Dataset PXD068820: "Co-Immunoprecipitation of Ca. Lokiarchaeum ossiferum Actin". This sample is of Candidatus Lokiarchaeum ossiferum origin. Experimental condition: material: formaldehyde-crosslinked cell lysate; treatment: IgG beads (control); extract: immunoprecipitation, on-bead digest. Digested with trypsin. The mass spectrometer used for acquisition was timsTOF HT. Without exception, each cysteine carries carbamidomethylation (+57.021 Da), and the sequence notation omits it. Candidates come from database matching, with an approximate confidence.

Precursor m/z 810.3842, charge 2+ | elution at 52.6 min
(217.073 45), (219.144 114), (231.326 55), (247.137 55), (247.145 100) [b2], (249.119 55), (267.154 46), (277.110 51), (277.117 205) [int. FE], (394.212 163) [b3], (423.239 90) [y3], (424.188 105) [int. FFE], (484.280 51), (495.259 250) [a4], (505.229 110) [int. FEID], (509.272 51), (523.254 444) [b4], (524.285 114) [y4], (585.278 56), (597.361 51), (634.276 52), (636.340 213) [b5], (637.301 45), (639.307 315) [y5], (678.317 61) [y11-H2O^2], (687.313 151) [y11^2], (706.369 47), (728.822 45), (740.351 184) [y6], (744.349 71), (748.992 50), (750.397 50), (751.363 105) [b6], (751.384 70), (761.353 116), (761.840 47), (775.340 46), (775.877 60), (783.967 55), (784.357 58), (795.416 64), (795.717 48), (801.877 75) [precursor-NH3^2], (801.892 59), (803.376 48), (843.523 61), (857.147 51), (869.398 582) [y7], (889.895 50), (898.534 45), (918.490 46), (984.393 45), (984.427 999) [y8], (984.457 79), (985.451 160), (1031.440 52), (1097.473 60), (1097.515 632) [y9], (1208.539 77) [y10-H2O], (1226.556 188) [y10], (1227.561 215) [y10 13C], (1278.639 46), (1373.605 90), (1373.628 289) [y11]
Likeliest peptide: VFFEIDETDTTFR
Confidence: 99%
Molecular formula: C74H106N16O25; Calculated mass: 1618.7515 Da; Error: +1.4 ppm; Share of listed intensity explained: 70%; Protein match: Uncharacterized protein (NEF87_000216, A0ABY6HK84); Location: 38-50; Protein's organism: Candidatus Lokiarchaeum; Measured neutral mass: 1618.754 Da